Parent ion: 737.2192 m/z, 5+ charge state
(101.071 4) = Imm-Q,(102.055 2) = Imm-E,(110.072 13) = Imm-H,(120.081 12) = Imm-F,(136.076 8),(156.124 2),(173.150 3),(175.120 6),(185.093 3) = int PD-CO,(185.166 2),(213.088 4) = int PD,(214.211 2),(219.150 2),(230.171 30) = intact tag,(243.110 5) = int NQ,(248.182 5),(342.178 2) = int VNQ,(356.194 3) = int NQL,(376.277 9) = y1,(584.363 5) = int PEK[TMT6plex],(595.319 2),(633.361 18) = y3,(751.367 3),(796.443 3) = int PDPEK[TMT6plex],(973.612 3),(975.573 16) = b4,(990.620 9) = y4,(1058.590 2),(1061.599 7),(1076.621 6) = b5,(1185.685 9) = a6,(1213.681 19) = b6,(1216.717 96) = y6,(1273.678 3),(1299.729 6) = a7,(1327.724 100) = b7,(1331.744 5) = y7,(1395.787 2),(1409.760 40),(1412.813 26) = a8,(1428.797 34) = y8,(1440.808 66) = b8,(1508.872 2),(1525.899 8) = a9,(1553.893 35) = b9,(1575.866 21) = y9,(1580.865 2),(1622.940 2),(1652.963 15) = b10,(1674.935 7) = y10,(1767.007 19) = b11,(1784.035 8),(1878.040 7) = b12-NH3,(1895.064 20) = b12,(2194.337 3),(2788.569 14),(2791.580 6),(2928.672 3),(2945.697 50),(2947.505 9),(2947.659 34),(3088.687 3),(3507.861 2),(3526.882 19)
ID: [TMT6plex]-C[Carbamidomethyl]K[TMT6plex]IDTHNIIVNQLVFPDPEK[TMT6plex]PC[Carbamidomethyl]K[TMT6plex] - 0.99
Molecular formula: C154[13C]16H277N37[15N]4O44S2; Matched intensity: 72%; Backbone bonds with an ion: 17 of 22; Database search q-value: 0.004; Protein match: ATPase GET3 (GET3, O43681); Protein's organism: Homo sapiens; Observed mass: 3681.060 Da; Order not shown by the fragments: C1-D4, P18-E19, P21-C22

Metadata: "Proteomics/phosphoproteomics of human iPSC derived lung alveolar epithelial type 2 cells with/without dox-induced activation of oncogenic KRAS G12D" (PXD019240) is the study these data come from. The specimen is from Homo sapiens. Experimental condition: strain: iPSC line with NKX2-1 GFP and SFTPC tdTomato reporters; material: iPSC-derived alveolar epithelial type 2 cells; genotype: doxycycline-inducible KRAS G12D in AAVS1; extract: whole proteome; tmt mix: doxycycline vs vehicle. Proteolytic enzyme: trypsin. Instrument: Q Exactive HF-X. The peak lists were processed by MaxQuant, which moves fragments of known charge to their 1+ m/z.